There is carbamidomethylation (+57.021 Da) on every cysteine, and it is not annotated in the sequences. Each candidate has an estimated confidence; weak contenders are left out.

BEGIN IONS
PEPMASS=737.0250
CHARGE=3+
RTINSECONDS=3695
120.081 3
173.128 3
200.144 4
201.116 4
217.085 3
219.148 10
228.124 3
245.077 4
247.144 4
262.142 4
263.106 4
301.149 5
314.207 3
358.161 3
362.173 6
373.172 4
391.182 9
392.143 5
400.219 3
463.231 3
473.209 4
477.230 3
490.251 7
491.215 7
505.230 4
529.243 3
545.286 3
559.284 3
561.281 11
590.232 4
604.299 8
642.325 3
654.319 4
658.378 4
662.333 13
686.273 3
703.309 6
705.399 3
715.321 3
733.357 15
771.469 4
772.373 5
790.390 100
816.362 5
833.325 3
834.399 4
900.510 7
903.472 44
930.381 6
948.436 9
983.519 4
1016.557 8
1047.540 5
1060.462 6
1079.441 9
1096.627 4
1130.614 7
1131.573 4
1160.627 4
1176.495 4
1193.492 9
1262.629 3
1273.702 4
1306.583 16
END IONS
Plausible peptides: {"VFDEIETNMNLIGATAVEDK": 0.99}
Modified residues: none | Formula: C95H153N23O35S | Backbone bonds with an ion: 16 of 19 | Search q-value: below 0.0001 | Neutral mass: 2208.053 Da
Assigned peaks:
262.14,y2
391.18,y3
490.25,y4
561.28,y5
662.33,y6
790.39,y8
903.47,y9
1016.56,y10
1130.61,y11
247.14,b2
362.17,b3
491.22,b4
604.30,b5
733.36,b6
834.40,b7
948.44,b8
1079.44,b9
1193.49,b10
1306.58,b11
373.17,y3-H2O
772.37,y8-H2O
473.21,b4-H2O
715.32,b6-H2O
816.36,b7-H2O
1176.50,b10-NH3
219.15,a2
217.09,DE-CO internal
245.08,DE internal
263.11,FD internal
301.15,GATA internal
358.16,DEI internal
392.14,FDE internal
505.23,FDEI internal
120.08,immonium F

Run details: Peptides were generated by digestion with trypsin.